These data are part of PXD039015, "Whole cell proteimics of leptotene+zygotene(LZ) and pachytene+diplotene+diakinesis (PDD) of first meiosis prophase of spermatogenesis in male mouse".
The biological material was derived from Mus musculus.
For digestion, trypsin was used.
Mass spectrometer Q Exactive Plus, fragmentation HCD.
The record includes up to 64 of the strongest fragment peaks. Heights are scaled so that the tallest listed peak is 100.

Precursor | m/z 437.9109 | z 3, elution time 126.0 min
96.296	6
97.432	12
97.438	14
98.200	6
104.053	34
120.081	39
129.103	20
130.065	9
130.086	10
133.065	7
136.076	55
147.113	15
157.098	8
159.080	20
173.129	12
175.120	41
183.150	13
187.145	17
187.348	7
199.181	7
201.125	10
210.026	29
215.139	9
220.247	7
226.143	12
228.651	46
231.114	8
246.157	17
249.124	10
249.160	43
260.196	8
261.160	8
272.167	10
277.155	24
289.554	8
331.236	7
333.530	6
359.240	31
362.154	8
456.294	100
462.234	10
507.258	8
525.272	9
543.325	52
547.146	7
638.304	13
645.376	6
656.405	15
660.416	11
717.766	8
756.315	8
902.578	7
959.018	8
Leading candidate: YIFTMLSPLAR
Match probability: 99%
Other contenders: none found
PTMs: none
Mass error: +4.0 ppm
Share of listed intensity explained: 64%
Protein match: DNA topoisomerase 2-alpha (Top2a, Q01320)
Protein's organism: Mus musculus
Measured neutral mass: 1310.711 Da
Peak identities:
175.120 y1
246.157 y2
359.240 y3
456.294 y4
228.651 y4^2
543.325 y5
272.167 y5^2
656.405 y6
277.155 b2
525.272 b4
507.258 b4-H2O
638.304 b5-H2O
249.160 a2
173.129 int. LS-CO
201.125 int. LS
231.114 int. FT-H2O
249.124 int. FT
261.160 int. IF
104.053 imm M
120.081 imm F
136.076 imm Y